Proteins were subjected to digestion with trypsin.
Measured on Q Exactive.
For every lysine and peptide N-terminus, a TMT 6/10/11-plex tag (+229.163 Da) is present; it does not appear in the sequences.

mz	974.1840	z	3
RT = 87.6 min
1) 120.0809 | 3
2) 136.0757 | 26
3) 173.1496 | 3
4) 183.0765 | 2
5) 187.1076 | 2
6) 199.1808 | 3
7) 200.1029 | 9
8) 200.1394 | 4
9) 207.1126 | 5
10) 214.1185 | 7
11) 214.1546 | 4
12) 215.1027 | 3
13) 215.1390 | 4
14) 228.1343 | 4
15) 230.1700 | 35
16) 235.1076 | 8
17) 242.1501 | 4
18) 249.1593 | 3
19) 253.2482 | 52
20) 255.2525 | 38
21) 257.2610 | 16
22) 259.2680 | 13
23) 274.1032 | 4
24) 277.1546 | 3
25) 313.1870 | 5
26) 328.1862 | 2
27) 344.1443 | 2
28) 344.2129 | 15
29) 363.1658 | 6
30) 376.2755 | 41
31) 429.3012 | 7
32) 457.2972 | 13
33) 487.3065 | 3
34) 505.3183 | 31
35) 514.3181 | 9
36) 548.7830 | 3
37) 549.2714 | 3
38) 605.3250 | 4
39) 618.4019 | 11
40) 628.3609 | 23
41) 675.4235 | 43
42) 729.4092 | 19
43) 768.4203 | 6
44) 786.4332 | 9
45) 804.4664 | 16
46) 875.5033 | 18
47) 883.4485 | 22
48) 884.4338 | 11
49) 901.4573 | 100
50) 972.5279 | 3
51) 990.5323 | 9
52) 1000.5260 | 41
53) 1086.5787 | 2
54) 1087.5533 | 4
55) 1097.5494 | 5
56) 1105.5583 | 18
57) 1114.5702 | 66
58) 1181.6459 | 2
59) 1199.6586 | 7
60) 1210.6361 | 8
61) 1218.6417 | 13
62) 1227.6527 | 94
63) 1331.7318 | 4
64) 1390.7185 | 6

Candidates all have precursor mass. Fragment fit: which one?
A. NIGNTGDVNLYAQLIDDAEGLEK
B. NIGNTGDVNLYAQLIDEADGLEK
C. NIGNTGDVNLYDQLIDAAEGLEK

A

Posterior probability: 99%
What each peak is:
ion	m/z
immonium Y	136.0757
int(DV-CO)	187.1076
int(AQ)	200.1029
int(NL-CO)	200.1394
int(YA-CO)	207.1126
int(VN)	214.1185
int(QL-CO)	214.1546
int(DV)	215.1027
int(NL)	228.1343
intact tag	230.1700
int(YA)	235.1076
int(QL)	242.1501
int(LY-CO)	249.1593
int(TGD)	274.1032
int(LY)	277.1546
int(AQL)	313.1870
int(IDD)	344.1443
b_1	344.2129
int(YAQ)	363.1658
y_1	376.2755
a_2	429.3012
b_2	457.2972
y_2-H2O	487.3065
y_2	505.3183
b_3	514.3181
y_3	618.4019
b_4	628.3609
y_4	675.4235
b_5	729.4092
b_6-H2O	768.4203
b_6	786.4332
y_5	804.4664
y_6	875.5033
b_7-H2O	883.4485
b_7-NH3	884.4338
b_7	901.4573
y_7-H2O	972.5279
y_7	990.5323
b_8	1000.5260
a_9	1086.5787
y_8-H2O	1087.5533
b_9-NH3	1097.5494
y_8	1105.5583
b_9	1114.5702
a_10	1199.6586
b_10-NH3	1210.6361
y_9	1218.6417
b_10	1227.6527
y_10	1331.7318
b_11	1390.7185